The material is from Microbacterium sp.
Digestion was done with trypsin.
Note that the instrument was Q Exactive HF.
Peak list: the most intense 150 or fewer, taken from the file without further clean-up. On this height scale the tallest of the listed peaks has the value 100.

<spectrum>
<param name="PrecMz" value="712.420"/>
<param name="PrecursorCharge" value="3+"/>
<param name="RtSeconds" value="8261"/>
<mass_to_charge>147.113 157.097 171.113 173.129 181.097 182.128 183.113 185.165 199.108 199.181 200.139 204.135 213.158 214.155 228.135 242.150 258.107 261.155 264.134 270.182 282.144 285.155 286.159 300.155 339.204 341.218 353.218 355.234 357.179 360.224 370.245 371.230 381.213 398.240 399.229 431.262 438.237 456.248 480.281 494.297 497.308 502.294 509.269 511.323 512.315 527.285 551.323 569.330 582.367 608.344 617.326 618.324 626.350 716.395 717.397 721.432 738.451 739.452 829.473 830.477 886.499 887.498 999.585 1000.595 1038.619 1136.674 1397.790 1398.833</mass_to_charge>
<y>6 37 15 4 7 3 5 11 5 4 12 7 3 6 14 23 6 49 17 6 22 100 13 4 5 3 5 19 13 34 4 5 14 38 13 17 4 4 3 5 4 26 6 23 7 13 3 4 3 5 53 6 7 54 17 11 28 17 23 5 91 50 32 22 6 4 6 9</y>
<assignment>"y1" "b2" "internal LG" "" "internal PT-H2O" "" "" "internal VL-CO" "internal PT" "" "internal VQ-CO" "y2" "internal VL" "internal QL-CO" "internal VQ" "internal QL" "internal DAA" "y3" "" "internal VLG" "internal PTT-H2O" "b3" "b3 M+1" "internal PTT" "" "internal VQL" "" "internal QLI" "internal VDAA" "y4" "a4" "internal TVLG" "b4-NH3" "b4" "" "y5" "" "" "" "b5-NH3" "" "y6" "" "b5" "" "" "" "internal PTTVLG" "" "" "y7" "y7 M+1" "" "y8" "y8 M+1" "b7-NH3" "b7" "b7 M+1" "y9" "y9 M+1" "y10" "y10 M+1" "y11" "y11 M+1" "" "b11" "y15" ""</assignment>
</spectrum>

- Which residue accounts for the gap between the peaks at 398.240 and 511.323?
  They sit 113.083 apart, and that matches leucine or isoleucine (L/I) (residue mass 113.084).

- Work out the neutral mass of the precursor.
  Take the m/z, subtract 1.00728, multiply what remains by 3, and you get 2134.238 Da.

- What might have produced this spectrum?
  GVQLIQVPTTVLGLVDAAVGGK - near certain